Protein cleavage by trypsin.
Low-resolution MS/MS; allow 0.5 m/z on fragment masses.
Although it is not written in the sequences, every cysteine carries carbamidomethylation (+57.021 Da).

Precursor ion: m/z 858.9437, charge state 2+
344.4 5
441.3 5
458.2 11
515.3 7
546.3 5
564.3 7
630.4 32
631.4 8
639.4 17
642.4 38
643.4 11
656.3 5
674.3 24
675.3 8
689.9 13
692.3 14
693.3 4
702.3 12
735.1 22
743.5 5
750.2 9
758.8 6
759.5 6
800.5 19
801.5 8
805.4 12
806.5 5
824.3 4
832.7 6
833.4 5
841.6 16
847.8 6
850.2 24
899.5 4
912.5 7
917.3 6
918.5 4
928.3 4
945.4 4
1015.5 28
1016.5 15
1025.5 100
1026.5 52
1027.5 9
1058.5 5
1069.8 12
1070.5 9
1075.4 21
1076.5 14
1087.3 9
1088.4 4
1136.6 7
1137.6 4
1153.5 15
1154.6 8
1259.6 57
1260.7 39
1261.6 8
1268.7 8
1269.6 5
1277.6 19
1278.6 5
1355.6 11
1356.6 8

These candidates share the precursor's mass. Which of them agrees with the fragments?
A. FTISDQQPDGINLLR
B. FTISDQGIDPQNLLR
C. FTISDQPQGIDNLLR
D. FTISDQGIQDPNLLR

FTISDQPQGIDNLLR (C).

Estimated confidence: high
Fragment ions: y4+ = 515.3, b5-H2O+ = 546.3, b5+ = 564.3, y5+ = 630.4, y5+ M+1 = 631.4, b6-H2O+ = 674.3, b6+ = 692.3, b6+ M+1 = 693.3, y13++ = 735.1, y6+ = 743.5, y7+ = 800.5, y7+ M+1 = 801.5, precursor-H2O++ = 850.2, b8-H2O+ = 899.5, b8+ = 917.3, y9+ = 1025.5, y9+ M+1 = 1026.5, b10-NH3+ = 1070.5, y10-NH3+ = 1136.6, y10-NH3+ M+1 = 1137.6, y10+ = 1153.5, y10+ M+1 = 1154.6, y11+ = 1268.7, y11+ M+1 = 1269.6, y12+ = 1355.6, y12+ M+1 = 1356.6